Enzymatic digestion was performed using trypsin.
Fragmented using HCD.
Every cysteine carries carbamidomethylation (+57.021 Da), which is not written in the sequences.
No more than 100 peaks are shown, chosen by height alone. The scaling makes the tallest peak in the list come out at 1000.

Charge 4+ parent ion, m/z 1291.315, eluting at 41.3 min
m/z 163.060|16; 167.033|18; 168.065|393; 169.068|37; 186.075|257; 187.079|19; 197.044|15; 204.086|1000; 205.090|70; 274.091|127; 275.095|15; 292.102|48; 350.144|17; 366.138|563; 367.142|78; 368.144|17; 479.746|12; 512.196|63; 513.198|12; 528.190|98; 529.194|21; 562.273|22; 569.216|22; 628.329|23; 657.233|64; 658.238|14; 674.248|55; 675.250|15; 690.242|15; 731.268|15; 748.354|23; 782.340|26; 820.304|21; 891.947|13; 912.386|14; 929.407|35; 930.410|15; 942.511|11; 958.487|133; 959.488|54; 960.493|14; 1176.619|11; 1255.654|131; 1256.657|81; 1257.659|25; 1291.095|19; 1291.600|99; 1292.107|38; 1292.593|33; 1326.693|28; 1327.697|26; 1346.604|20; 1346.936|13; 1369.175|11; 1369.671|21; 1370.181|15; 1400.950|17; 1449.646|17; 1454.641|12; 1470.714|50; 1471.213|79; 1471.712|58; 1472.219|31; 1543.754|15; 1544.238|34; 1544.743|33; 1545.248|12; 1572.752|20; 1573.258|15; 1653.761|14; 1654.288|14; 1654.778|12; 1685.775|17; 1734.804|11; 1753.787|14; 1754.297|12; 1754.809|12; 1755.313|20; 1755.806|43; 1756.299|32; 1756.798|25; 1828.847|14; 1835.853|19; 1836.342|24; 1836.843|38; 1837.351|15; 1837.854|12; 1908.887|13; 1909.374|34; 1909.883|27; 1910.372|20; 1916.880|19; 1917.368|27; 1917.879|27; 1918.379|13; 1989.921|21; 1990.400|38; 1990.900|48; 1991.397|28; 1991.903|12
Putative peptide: NPNNDQVFPN[+2424.8671]GTLAPSIPIWGGSWR (0.90)
Modified residues: an N-glycan of composition HexNAc5Hex6Fuc1NeuAc1 on N10
Chemical formula: C217H333N41O103
Monoisotopic mass: 5161.2080 Da
Share of listed intensity explained: 75%
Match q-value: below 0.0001
Observed mass: 5161.231 Da
Explained peaks:
168.065: HexNAc-2H2O
169.068: HexNAc-2H2O iso1
186.075: HexNAc-H2O
187.079: HexNAc-H2O iso1
204.086: HexNAc
205.090: HexNAc iso1
274.091: NeuAc-H2O
275.095: NeuAc-H2O iso1
292.102: NeuAc
366.138: HexHexNAc
367.142: HexHexNAc iso1
368.144: HexHexNAc iso2
479.746: y8 2+
512.196: HexHexNAcFuc
513.198: HexHexNAcFuc iso1
528.190: Hex2HexNAc
529.194: Hex2HexNAc iso1
562.273: y5
628.329: y11 2+
657.233: HexHexNAcNeuAc
658.238: HexHexNAcNeuAc iso1
748.354: y6
782.340: b7
912.386: b8-NH3
929.407: b8
930.410: b8 iso1
958.487: y8
959.488: y8 iso1
960.493: y8 iso2
1255.654: y11
1256.657: y11 iso1
1257.659: y11 iso2
1326.693: y12
1327.697: y12 iso1
1369.175: Y0 2+
1369.671: Y0 2+ iso1
1370.181: Y0 2+ iso2
1470.714: Y1 2+
1471.213: Y1 2+ iso1
1471.712: Y1 2+ iso2
1472.219: Y1 2+ iso3
1543.754: Y1+Fuc 2+